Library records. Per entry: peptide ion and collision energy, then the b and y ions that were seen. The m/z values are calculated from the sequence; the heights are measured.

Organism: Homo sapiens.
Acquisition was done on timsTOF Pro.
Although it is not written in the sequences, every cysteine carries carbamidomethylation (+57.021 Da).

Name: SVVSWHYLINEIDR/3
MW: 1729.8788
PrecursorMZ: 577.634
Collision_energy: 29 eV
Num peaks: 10
532.273 26 y4
586.807 100 y9^2+
646.315 47 y5
679.846 53 y10^2+
723.362 55 y11^2+
759.400 62 y6
772.896 99 y12^2+
872.484 61 y7
1035.547 66 y8
1172.606 61 y9

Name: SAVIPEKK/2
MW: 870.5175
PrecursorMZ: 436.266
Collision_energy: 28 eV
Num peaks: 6
371.229 47 b4
404.250 100 y3
468.282 56 b5
501.303 39 y4
614.387 51 y5
713.456 69 y6

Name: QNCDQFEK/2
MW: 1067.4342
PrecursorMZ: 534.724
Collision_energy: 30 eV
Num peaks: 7
423.224 57 y3
518.166 77 b4
551.282 100 y4
646.225 41 b5
666.309 65 y5
826.340 83 y6
940.383 53 y7

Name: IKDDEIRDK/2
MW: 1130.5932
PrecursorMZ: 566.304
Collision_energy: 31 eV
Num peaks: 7
357.213 37 b3
418.241 31 y3
660.367 34 y5
775.394 45 y6
890.421 100 y7
985.495 21 b8
1018.516 29 y8

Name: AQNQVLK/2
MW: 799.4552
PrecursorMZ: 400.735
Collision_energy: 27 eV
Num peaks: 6
260.197 73 y2
359.265 44 y3
487.324 45 y4
541.273 33 b5
601.367 100 y5
729.425 33 y6

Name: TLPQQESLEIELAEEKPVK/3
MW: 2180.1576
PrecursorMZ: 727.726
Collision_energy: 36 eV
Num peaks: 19
343.234 80 y3
457.271 96 y8^2+
471.329 77 y4
521.793 100 y9^2+
600.372 72 y5
642.856 80 y11^2+
729.414 98 y6
784.384 48 b7
800.451 82 y7
807.435 68 y14^2+
871.465 70 y15^2+
897.468 88 b8
913.535 57 y8
935.494 95 y16^2+
984.020 85 y17^2+
1042.578 85 y9
1155.662 67 y10
1284.705 20 y11
1484.821 58 y13

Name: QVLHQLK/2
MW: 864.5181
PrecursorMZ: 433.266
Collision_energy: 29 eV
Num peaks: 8
228.134 94 b2
260.197 54 y2
388.255 90 y3
478.277 23 b4
525.314 100 y4
606.336 47 b5
638.398 58 y5
737.467 19 y6

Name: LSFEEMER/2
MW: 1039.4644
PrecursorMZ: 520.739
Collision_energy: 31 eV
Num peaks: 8
304.162 31 y2
348.192 33 b3
435.202 84 y3
564.245 51 y4
606.277 28 b5
693.287 42 y5
840.356 82 y6
927.388 100 y7

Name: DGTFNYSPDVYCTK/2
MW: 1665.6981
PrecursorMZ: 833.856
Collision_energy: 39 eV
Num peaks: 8
408.191 72 y3
670.323 34 y5
698.278 46 b6
785.310 100 b7
882.403 94 y7
969.435 42 y8
1132.498 68 y9
1393.609 28 y11

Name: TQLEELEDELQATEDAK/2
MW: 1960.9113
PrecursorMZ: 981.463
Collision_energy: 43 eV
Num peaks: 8
343.198 43 b3
472.240 100 b4
563.267 41 y5
634.304 87 y6
762.363 56 y7
875.447 81 y8
958.436 61 b8
1119.516 49 y10

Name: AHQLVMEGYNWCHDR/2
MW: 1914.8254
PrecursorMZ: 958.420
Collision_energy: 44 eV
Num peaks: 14
337.162 54 b3
427.205 81 y3
450.246 56 b4
549.314 46 b5
587.235 42 y4
680.355 73 b6
809.397 34 b7
887.358 46 y6
1107.443 100 y8
1236.485 42 y9
1329.604 29 b11
1367.526 15 y10
1466.594 38 y11
1579.678 30 y12

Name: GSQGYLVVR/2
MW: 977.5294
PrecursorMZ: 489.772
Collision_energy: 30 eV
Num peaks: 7
274.187 90 y2
373.256 33 y3
486.340 100 y4
649.403 32 y5
706.425 54 y6
804.425 54 b8
834.483 47 y7

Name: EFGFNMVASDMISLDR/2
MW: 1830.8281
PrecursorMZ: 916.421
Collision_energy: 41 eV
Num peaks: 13
290.146 66 y2
490.262 41 y4
595.251 8 b5
603.346 100 y5
726.292 58 b6
734.387 33 y6
849.413 58 y7
896.397 47 b8
936.445 74 y8
1007.483 65 y9
1106.551 34 y10
1237.592 32 y11
1351.634 52 y12